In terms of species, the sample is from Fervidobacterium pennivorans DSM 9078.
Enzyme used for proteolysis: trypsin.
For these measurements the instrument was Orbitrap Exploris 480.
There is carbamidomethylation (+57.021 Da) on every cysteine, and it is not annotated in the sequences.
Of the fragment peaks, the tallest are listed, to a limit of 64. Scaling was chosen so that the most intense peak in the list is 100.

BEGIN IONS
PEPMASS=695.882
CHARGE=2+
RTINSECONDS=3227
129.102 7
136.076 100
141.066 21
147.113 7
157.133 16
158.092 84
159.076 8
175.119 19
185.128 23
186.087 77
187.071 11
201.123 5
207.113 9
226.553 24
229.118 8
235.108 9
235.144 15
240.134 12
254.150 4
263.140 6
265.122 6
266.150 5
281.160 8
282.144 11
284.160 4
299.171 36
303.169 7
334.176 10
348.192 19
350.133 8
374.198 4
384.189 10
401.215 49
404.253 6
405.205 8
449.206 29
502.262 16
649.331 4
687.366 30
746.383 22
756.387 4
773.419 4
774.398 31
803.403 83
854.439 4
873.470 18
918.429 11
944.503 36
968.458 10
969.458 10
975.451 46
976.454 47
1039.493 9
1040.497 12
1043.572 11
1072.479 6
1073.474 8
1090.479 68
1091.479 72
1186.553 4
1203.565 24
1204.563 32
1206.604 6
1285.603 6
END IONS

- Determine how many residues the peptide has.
  Its length is 14 residues.

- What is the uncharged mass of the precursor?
  Mass (neutral) 1389.749 Da, computed as (m/z − 1.00728) × 2.

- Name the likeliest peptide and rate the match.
  IAYVAVSPGEGISK, near certain, 99%

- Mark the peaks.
  136.076 = Imm-Y, 944.503 = y(10), 774.398 = y(8), 687.366 = y(7), 185.128 = b(2), 348.192 = b(3), 873.470 = y(9), 157.133 = a(2), 1043.572 = y(11), 334.176 = internal-AYV, 129.102 = y(1)-H2O, 147.113 = y(1), 404.253 = y(4), 266.150 = internal-VSP-H2O, 284.160 = internal-VSP, 756.387 = y(8)-H2O

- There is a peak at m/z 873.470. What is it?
  The peak at m/z 873.470 comes from y(9), that is, the last 9 residues (VSPGEGISK), charge 1+.

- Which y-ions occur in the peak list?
  y1, y4, y7, y8, y9, y10 and y11.

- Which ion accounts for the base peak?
  Identity of m/z 136.076: Imm-Y - the immonium ion of tyrosine.

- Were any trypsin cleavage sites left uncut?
  No missed sites.